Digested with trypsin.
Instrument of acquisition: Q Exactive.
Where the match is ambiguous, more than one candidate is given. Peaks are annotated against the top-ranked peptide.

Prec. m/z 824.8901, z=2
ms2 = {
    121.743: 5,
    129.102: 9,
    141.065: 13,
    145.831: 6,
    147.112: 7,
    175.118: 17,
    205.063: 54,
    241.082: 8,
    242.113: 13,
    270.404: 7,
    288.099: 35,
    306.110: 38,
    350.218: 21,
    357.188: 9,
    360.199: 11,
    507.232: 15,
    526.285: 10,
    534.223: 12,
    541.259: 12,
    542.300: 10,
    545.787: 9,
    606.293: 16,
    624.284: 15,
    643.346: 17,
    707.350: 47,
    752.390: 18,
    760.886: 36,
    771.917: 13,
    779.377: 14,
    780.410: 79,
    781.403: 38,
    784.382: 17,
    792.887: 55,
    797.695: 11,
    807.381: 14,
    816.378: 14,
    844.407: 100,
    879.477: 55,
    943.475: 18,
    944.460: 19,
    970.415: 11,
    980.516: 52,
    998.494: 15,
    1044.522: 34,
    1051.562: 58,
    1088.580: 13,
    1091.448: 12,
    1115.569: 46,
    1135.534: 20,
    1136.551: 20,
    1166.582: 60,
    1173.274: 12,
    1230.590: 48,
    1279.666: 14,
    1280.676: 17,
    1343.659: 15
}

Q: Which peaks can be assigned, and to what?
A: 141.065 is b2-CH4SO | 175.118 is y1 | 205.063 is b2 | 242.113 is b3-CH4SO | 288.099 is b3-H2O | 306.110 is b3 | 360.199 is y3 | 507.232 is y4 | 534.223 is b5 | 541.259 is b6-CH4SO | 542.300 is y5-CH4SO | 606.293 is y5 | 643.346 is y6-CH4SO | 707.350 is y6 | 780.410 is y7-CH4SO | 792.887 is prec-CH4SO 2+ | 816.378 is prec-NH3 2+ | 844.407 is y7 | 879.477 is y8-CH4SO | 943.475 is y8 | 1044.522 is y9 | 1051.562 is y10-CH4SO | 1115.569 is y10 | 1166.582 is y11-CH4SO | 1230.590 is y11 | 1279.666 is y12-CH4SO | 1280.676 is y12-CH4SO iso1 | 1343.659 is y12

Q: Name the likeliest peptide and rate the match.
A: M[+15.9949]GTLDATVHTVM[+15.9949]ANR (confidence 0.99)

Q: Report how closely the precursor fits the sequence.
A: The calculated m/z is 824.8927, so the error is -3.2 ppm.